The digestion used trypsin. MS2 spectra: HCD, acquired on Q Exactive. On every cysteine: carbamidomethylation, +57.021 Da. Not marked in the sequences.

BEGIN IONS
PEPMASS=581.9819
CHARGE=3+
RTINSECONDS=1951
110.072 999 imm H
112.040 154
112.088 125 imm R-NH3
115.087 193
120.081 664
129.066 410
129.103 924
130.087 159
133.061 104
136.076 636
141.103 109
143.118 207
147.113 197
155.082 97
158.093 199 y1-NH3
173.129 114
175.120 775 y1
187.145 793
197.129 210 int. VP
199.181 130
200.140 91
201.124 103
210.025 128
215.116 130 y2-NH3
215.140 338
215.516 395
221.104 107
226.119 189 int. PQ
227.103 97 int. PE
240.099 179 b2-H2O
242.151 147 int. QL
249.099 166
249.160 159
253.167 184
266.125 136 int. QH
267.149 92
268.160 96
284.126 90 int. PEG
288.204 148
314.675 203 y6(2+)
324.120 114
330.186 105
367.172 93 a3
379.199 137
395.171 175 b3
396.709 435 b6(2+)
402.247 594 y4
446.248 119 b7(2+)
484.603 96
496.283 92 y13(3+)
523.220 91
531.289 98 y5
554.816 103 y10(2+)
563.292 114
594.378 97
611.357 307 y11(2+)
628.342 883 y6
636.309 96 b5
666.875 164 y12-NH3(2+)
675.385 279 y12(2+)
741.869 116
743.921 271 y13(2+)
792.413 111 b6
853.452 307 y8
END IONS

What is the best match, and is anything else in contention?
1. [Acetyl]-SQHQLRVPQPEGLGR 99%